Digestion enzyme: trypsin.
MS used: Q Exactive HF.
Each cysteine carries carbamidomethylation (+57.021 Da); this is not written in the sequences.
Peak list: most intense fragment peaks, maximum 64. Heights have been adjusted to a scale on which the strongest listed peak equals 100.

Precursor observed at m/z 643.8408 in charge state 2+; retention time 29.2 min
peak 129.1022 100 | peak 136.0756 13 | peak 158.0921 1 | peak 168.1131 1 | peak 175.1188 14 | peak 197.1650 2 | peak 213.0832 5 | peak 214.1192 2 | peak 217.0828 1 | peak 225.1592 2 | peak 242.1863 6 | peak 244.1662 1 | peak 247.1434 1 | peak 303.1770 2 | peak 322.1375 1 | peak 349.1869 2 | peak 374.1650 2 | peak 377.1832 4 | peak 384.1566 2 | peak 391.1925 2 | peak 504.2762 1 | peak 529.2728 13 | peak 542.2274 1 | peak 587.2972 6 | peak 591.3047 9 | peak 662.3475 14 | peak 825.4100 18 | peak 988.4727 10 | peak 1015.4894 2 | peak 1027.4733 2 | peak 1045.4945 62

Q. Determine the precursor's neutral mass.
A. Applying (m/z − 1.00728) × 2 yields 1285.667 Da.

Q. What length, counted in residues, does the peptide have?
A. It has 11 residues.

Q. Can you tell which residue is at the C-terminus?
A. That is arginine (R).

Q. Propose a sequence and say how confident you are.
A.
1. LKGYYASISER (0.99)

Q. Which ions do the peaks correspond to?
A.
imm. Y 136.08
y1-NH3 158.09
y1 175.12
SE internal 217.08
b2-NH3 225.16
b2 242.19
YAS internal 322.14
KGY internal 349.19
y3-NH3 374.17
GYY internal 384.16
y3 391.19
y4 504.28
y10²⁺ 587.30
y5 591.30
y6 662.35
y7 825.41
y8 988.47
y9 1045.49

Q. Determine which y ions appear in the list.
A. y1, y3, y4, y5, y6, y7, y8, y9 and y10.